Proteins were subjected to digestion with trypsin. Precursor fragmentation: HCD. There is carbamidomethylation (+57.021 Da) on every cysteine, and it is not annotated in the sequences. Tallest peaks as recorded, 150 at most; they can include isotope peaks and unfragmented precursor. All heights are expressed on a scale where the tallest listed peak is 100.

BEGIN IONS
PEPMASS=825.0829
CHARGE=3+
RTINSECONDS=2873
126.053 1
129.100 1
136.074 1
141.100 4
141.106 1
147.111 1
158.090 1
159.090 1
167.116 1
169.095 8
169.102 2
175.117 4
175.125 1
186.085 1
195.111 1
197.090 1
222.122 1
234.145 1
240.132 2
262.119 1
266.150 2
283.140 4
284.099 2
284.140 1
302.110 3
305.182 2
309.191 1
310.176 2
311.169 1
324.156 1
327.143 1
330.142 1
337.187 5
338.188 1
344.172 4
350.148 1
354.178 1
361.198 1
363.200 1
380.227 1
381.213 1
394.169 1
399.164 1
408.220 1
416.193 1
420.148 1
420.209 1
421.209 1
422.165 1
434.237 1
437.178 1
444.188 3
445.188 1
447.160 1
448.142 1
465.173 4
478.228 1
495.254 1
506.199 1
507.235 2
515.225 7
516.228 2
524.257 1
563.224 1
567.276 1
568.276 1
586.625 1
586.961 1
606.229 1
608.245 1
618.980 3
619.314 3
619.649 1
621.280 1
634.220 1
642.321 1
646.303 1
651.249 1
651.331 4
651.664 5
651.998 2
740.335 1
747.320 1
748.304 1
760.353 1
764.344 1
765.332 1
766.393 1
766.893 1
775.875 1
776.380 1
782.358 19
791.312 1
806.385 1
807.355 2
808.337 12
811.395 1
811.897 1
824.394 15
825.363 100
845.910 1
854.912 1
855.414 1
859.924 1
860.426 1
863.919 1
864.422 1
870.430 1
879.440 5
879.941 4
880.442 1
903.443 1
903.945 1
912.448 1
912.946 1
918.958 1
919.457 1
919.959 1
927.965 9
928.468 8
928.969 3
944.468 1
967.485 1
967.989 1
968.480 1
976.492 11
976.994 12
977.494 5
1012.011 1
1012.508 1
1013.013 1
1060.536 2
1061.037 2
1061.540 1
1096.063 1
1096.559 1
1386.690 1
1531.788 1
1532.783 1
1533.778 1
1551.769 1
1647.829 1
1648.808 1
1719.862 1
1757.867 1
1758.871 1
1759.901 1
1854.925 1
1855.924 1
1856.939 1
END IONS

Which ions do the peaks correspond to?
{"147.111": "y1", "158.090": "a2", "186.085": "b2", "234.145": "y2", "266.150": "int(PAP)", "283.140": "b3", "284.140": "y5^2", "305.182": "y3", "324.156": "int(PPE)", "337.187": "int(APAP)", "338.188": "int(APAP) 13C", "354.178": "b4", "363.200": "int(PAPP)", "420.209": "y4", "421.209": "int(PPPE)", "434.237": "int(PAPAP)", "567.276": "y5", "568.276": "y5 13C", "766.393": "y13^2", "766.893": "y13^2 13C", "870.430": "y15-H2O^2", "879.440": "y15^2", "879.941": "y15^2 13C", "880.442": "y15^2 13C2", "918.958": "y16-H2O^2", "919.457": "y16-NH3^2", "919.959": "y16-NH3^2 13C", "927.965": "y16^2", "928.468": "y16^2 13C", "928.969": "y16^2 13C2", "967.485": "y17-H2O^2", "967.989": "y17-H2O^2 13C", "976.492": "y17^2", "976.994": "y17^2 13C", "977.494": "y17^2 13C2", "1012.011": "y18^2", "1012.508": "y18^2 13C", "1013.013": "y18^2 13C2", "1060.536": "y19^2", "1061.037": "y19^2 13C", "1061.540": "y19^2 13C2", "1096.063": "y20^2", "1096.559": "y20^2 13C", "1531.788": "y13", "1532.783": "y13 13C", "1533.778": "y13 13C2", "1757.867": "y15", "1758.871": "y15 13C", "1759.901": "b17-H2O", "1854.925": "y16", "1855.924": "y16 13C", "1856.939": "y16 13C2"}

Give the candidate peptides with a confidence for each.
(carb)-AAPAPAPPPEPERPKEVEFDASK (0.98)

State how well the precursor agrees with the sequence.
Calculated m/z 825.0834 implies an error of -0.7 ppm.

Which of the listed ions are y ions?
y1, y2, y3, y4, y5, y13, y15, y16, y17, y18, y19 and y20.

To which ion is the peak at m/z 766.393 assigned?
The peak at m/z 766.393 belongs to y13^2, i.e. the last 13 residues (PERPKEVEFDASK), charge 2+.

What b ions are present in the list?
b2, b3 and b4.